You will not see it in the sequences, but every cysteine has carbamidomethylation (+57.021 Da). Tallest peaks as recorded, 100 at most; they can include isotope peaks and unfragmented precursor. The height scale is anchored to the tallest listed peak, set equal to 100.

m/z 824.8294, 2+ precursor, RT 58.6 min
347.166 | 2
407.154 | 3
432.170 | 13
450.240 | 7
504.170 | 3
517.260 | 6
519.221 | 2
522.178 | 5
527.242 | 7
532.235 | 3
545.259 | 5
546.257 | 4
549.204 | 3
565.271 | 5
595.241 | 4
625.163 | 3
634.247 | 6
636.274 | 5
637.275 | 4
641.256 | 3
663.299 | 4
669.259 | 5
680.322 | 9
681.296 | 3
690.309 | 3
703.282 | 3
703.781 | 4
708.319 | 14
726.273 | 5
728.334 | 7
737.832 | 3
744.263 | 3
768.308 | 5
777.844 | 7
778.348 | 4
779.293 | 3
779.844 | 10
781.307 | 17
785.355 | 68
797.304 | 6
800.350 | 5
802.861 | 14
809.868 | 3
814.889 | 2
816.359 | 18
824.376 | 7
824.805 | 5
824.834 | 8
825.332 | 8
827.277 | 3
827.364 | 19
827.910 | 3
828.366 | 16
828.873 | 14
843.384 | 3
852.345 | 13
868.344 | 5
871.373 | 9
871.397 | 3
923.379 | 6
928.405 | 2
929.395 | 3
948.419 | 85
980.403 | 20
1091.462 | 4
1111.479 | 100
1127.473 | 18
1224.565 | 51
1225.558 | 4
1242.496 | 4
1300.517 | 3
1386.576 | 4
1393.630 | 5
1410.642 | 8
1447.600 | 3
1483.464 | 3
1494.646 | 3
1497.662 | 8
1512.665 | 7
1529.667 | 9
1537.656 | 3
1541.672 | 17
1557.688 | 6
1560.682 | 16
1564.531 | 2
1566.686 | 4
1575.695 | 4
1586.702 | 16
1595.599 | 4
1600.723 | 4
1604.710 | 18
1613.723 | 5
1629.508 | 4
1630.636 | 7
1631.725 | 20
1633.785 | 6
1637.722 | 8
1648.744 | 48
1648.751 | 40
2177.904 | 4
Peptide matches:
1. GGEYDFGAAFDGDGDR	fairly high
Modifications: none; Formula: C70H93N19O28; Calculated mass: 1647.6437 Da; Precursor error: +0.3 ppm; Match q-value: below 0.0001; Observed mass: 1647.644 Da; Residues whose order the peaks leave open: G1-E3, D11-D13, G14-R16
What each peak is: 347.166 is y3, 407.154 is b4, 504.170 is b5-H2O, 522.178 is b5, 634.247 is y6, 703.282 is y13 2+, 703.781 is y13 2+ iso1, 726.273 is b7, 779.293 is b8-H2O, 781.307 is y7, 797.304 is b8, 852.345 is y8, 868.344 is b9, 923.379 is y9, 980.403 is y10, 1127.473 is y11, 1242.496 is y12

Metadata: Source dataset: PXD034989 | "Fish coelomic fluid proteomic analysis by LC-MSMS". Proteins were proteolysed with trypsin. Recorded on timsTOF Pro.